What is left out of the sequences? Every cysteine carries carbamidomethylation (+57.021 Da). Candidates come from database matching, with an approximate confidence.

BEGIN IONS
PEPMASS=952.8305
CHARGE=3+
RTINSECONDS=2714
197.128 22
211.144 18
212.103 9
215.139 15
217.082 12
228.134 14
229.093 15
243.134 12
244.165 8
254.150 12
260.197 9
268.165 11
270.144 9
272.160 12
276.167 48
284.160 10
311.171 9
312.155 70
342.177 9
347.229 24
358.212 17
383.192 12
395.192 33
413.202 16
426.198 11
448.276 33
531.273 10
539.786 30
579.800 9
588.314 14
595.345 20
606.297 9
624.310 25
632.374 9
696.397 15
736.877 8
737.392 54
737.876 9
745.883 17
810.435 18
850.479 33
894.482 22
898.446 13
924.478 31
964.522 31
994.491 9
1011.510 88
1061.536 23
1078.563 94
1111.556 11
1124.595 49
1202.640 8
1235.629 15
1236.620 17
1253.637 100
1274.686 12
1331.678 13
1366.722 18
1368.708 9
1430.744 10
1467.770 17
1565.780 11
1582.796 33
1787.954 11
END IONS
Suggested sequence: GIGSHTAILNNPVDTIEISNNTFTSLK
Conf.: near certain
Formula: C124H202N34O43
Precursor error: +1.1 ppm
Bonds covered: 20 of 26
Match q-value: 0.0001
Order taken from the database: G1-G3, S4-A7, L26-K27
Assignments: y2 at 260.197 | y3 at 347.229 | y4 at 448.276 | y5 at 595.345 | y6 at 696.397 | y7 at 810.435 | y8 at 924.478 | y9 at 1011.510 | y10 at 1124.595 | y11 at 1253.637 | y12 at 1366.722 | y13 at 1467.770 | y14 at 1582.796 | b3 at 228.134 | b7 at 624.310 | b8 at 737.392 | b9 at 850.479 | b10 at 964.522 | b11 at 1078.563 | b11++ at 539.786 | b12++ at 588.314 | b13 at 1274.686 | b15++ at 745.883 | y9-NH3 at 994.491 | y11-H2O at 1235.629 | y11-NH3 at 1236.620 | y14-NH3 at 1565.780 | b7-H2O at 606.297 | b11-NH3 at 1061.536 | b11-NH3++ at 531.273 | b12-NH3++ at 579.800 | b15-H2O++ at 736.877 | PV internal at 197.128 | NP internal at 212.103 | TI internal at 215.139 | DT internal at 217.082 | NN internal at 229.093 | IE internal at 243.134 | NPV internal at 311.171 | PVD internal at 312.155 | LNN internal at 342.177 | PVDT internal at 413.202 | NPVD internal at 426.198

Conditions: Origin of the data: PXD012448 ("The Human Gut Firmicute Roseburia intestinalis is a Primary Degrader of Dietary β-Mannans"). The origin of the sample is Roseburia intestinalis L1-82. Conditions of this sample: strain: L1-82; genome: PRJNA30005; medium: YCFA with 0.5% glucose; time: mid-exponential phase. Peptides were generated by digestion with trypsin. MS2 spectra: HCD, acquired on Q Exactive.